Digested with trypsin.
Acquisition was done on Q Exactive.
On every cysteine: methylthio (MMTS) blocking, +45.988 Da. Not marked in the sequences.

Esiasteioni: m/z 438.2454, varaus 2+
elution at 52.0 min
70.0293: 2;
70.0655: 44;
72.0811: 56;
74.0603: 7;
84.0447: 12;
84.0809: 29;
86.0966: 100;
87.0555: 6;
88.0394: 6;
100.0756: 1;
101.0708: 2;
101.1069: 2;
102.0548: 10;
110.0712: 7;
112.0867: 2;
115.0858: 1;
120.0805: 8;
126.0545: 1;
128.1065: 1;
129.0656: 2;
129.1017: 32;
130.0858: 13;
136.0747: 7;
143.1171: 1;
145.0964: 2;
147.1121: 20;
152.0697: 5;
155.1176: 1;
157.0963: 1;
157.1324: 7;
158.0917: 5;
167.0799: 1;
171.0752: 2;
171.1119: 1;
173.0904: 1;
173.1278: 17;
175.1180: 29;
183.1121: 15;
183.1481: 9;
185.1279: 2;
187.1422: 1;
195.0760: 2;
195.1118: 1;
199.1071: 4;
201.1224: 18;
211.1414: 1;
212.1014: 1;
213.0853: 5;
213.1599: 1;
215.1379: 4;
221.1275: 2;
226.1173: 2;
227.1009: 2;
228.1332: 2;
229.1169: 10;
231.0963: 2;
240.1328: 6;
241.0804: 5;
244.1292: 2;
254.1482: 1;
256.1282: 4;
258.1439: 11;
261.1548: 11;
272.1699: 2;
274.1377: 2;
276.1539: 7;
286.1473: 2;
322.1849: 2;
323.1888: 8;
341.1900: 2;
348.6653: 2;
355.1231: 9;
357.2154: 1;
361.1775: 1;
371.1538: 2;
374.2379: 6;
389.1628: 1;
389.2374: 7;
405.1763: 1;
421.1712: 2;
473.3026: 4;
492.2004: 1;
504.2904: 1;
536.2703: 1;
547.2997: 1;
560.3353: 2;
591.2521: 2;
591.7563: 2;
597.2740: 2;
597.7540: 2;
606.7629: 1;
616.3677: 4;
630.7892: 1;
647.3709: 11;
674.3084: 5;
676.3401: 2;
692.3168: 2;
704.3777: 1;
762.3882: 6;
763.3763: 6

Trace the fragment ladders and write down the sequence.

Precursor neutral mass is 874.476 Da (m/z 438.2454, charge state 2+).

The y ions, taken from the C-terminus, build up from water plus a proton (19.018):
y1 147.1121: +128.0943 = K
y2 261.1548: +114.0427 = N
y3 374.2379: +113.0831 = L/I
y4 473.3026: +99.0647 = V
y5 560.3353: +87.0327 = S
y6 647.3709: +87.0356 = S
y7 762.3882: +115.0173 = D
Gap from the last y ion to MH+: 113.10 = L/I

The spectrum is assigned to LDSSVLNK, calculated mass 874.476 Da. Caveat: nothing in these steps tells L from I.

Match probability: 0.99
Interpreted peaks: imm V (72.0811) | imm K-NH3 (84.0809) | imm L/I (86.0966) | imm N (87.0555) | imm D (88.0394) | imm K (101.1069) | y1-H2O (129.1017) | y1-NH3 (130.0858) | y1 (147.1121) | a2 (201.1224) | b2 (229.1169) | y2-NH3 (244.1292) | int. SSV-H2O (256.1282) | y2 (261.1548) | int. SSV (274.1377) | y3-NH3 (357.2154) | y3 (374.2379) | int. DSSV (389.1628) | y4 (473.3026) | y5 (560.3353) | y6 (647.3709) | y7 (762.3882)